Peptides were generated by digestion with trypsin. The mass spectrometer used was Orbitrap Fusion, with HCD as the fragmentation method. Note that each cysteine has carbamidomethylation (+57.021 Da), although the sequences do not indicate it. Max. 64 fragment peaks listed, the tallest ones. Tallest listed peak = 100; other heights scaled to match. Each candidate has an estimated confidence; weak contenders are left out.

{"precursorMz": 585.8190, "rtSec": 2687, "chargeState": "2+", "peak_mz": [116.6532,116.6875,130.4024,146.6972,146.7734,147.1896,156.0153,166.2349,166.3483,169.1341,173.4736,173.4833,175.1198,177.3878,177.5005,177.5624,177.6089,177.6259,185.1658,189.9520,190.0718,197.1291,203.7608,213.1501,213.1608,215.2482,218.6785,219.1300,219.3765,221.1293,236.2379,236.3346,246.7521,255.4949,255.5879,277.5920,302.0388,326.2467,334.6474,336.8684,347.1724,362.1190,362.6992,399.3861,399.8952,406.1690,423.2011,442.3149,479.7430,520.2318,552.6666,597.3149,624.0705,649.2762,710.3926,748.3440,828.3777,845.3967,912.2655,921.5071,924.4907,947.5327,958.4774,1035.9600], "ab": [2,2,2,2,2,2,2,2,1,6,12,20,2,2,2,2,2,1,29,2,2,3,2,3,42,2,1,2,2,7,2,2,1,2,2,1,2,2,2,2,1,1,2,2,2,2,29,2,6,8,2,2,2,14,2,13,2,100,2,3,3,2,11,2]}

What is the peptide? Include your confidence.
LVIPVECGQR (99%)

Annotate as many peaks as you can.
169.1341 PV-CO internal, 175.1198 y1, 185.1658 a2, 197.1291 PV internal, 213.1608 b2, 326.2467 b3, 423.2011 y7++, 479.7430 y8++, 520.2318 y4, 649.2762 y5, 748.3440 y6, 828.3777 y7-NH3, 845.3967 y7, 958.4774 y8

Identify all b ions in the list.
b2 and b3.

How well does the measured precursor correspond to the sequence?
Referenced to the computed m/z of 585.8186, the error is +0.7 ppm.

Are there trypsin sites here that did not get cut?
Missed sites: 0.

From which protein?
UvrABC system protein B (uvrB, Q72BN0), residues 158 to 167.